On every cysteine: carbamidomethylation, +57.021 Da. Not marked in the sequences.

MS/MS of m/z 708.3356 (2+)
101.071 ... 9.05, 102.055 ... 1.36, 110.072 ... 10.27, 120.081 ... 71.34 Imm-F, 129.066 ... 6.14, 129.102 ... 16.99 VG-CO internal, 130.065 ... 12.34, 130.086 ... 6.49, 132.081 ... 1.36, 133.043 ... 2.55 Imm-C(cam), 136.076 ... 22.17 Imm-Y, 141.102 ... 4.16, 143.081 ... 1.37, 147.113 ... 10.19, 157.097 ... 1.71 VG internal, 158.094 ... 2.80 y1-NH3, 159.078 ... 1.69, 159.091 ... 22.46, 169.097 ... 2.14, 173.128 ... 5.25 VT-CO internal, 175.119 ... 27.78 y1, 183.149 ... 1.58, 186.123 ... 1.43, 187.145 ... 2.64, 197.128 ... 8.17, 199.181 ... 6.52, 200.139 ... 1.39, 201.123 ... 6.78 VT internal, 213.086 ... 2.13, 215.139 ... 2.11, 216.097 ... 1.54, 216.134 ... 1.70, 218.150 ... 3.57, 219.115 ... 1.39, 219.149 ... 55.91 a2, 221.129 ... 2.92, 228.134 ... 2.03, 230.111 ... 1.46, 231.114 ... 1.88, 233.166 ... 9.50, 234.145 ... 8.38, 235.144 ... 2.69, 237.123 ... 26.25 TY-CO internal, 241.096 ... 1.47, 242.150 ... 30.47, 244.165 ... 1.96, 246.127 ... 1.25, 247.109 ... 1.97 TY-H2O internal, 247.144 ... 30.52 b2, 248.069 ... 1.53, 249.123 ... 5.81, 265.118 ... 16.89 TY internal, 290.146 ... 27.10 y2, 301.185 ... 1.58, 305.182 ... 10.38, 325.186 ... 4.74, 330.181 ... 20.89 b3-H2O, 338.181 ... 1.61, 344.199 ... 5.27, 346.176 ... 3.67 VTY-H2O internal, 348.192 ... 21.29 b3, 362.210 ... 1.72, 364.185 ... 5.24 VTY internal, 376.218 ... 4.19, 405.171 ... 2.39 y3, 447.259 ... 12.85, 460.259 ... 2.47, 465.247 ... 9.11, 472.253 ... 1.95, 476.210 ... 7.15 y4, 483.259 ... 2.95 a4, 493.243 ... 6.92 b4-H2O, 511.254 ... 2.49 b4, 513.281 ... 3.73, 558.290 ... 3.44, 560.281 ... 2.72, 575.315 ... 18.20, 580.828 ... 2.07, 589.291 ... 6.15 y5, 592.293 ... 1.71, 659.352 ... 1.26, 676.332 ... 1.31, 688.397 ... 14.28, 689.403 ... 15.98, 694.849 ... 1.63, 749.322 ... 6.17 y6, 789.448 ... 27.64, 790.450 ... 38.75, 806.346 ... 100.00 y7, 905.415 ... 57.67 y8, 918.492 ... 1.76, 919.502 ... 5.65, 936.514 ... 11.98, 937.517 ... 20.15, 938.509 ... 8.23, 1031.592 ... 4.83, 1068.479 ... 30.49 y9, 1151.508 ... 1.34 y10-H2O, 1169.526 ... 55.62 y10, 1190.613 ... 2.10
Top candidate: FVTYVGCIADDR - 0.99
PTMs: only the fixed ones
Molecular formula: C62H94N16O20S
Theoretical neutral mass: 1414.6551 Da
Mass error: +1.1 ppm
Intensity explained: 60%
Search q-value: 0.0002
Order taken from the database: F1-V2

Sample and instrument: Source species: Trypanosoma brucei. Conditions of this sample: material: cells; time: bloodstream form. The proteins were cleaved with trypsin. Instrument = Q Exactive. The software merged each recognised isotope cluster into one peak at charge 1.